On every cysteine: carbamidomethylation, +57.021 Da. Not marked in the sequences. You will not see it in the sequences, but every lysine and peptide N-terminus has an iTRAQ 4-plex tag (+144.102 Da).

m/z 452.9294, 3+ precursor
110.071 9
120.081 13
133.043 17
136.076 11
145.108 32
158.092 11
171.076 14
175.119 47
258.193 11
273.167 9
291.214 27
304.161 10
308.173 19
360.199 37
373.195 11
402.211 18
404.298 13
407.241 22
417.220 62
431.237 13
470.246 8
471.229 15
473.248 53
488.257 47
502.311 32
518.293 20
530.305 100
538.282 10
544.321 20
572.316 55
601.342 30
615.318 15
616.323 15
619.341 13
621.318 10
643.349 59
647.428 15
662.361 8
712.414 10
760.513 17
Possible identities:
- QEAVALLQGQR [high, 99%]
Modifications: only the fixed ones | Mass error: +1.5 ppm | Share of listed intensity explained: 46% | Cleavages seen: 9 of 10 | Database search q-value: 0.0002 | Neutral mass: 1355.766 Da
Peak annotations:
110.071 9 ?
120.081 13 ?
133.043 17 ?
136.076 11 ?
145.108 32 intact tag
158.092 11 y1-NH3
171.076 14 ?
175.119 47 y1
258.193 11 ?
273.167 9 b1
291.214 27 ?
304.161 10 ?
308.173 19 ?
360.199 37 y3
373.195 11 ?
402.211 18 b2
404.298 13 ?
407.241 22 ?
417.220 62 ?
431.237 13 ?
470.246 8 y4-H2O
471.229 15 y4-NH3
473.248 53 b3
488.257 47 y4
502.311 32 ?
518.293 20 ?
530.305 100 ?
538.282 10 ?
544.321 20 a4
572.316 55 b4
601.342 30 y5
615.318 15 ?
616.323 15 ?
619.341 13 ?
621.318 10 ?
643.349 59 b5
647.428 15 ?
662.361 8 ?
712.414 10 ?
760.513 17 ?

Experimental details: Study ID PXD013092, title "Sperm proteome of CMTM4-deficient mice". The sample was taken from Mus musculus. Experimental condition: material: sperm; itraq mix: Cmtm4 knockout and wild type. Protein cleavage by trypsin. Tandem mass spectra were obtained on Q Exactive.